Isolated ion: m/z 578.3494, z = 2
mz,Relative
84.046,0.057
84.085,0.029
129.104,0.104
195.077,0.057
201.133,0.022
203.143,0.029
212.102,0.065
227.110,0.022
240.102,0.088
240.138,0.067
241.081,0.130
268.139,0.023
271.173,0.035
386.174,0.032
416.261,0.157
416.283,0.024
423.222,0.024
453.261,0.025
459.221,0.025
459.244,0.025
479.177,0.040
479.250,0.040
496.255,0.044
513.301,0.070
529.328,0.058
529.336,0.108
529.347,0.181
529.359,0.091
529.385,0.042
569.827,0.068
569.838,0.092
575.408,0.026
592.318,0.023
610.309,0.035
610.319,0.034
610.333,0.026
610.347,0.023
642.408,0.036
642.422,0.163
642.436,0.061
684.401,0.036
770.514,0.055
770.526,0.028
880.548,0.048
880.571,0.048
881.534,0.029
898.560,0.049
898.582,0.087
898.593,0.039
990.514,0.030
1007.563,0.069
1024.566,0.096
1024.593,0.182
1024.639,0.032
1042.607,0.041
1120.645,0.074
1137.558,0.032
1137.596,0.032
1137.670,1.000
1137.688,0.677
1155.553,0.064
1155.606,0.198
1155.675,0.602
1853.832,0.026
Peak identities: 1024.59 (b8) | 529.35 (y4) | 416.26 (y3) | 241.08 (b2-NH3) | 569.84 (p-NH3^2) | 240.10 (b2-H2O) | 898.58 (y7) | 1007.56 (b8-NH3) | 642.44 (y5) | 84.05 (Imm-E-H2O) | 496.26 (b4-H2O) | 271.17 (y2-NH3) | 610.32 (b5-NH3) | 386.17 (b3) | 770.53 (y6)
Candidate: QEQKLLQRL (0.99)
Chemical formula: C50H90N16O15 | Theoretical neutral mass: 1154.6772 Da | Matched intensity: 22% | Bonds covered: 6 of 8 | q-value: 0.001 | Order not shown by the fragments: Q1-E2, Q7-R8

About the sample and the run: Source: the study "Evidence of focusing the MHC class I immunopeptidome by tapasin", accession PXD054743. The biological material was derived from Homo sapiens. Experimental condition: strain: LCL 721.220; material: B-lymphoblast cell line; genotype: HLA-B*44:05 with tapasin; extract: MHC class I immunoaffinity purified peptides, acid eluted; fraction: 6. No protease was added before measurement. Spectra from TripleTOF 5600.